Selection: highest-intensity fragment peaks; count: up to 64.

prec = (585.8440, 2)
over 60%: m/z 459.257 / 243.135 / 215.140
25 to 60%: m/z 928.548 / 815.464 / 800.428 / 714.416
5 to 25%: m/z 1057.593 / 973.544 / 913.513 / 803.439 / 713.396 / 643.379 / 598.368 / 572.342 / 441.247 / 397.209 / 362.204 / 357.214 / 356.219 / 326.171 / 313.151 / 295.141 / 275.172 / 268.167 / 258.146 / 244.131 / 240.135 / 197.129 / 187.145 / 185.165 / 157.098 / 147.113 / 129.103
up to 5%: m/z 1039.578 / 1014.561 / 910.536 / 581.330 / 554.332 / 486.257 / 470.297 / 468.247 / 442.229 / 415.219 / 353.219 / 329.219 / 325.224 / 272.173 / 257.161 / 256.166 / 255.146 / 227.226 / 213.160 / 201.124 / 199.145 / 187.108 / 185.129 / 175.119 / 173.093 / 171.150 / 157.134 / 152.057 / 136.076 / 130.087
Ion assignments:
147.113 y1 +K
275.172 y2 +Q
362.204 y3 +S
459.257 y4 +P
572.342 y5 +L
643.379 y6 +A
714.416 y7 +A
815.464 y8 +T
928.548 y9 +L
1057.593 y10 +E
243.135 b2 +IE
356.219 b3 +L
129.103 y1-H2O
130.087 y1-NH3
257.161 y2-H2O
258.146 y2-NH3
441.247 y4-H2O
442.229 y4-NH3
554.332 y5-H2O
910.536 y9-H2O
1039.578 y10-H2O
581.330 b6-H2O
215.140 a2
157.134 int AL-CO
173.093 int TA
185.129 int AL
244.131 int TAA
256.166 int AAL
295.141 int PSQ-H2O
313.151 int PSQ
353.219 int AALP
357.214 int LTAA
415.219 int ELTA
Best candidate: IELTAALPSQK [99%]
Mods: none | Molecular formula: C52H91N13O17 | Monoisotopic mass: 1169.6656 Da | Error: +6.7 ppm | Explained intensity: 73% | Backbone bonds with an ion: 10 of 10 | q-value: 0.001 | Precursor neutral mass: 1169.673 Da | Residues whose order the peaks leave open: none

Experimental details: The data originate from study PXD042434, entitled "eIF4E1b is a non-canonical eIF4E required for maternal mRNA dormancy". Taxonomy: Danio rerio. Peptides were generated by digestion with trypsin. The technique used to fragment the peptides was HCD.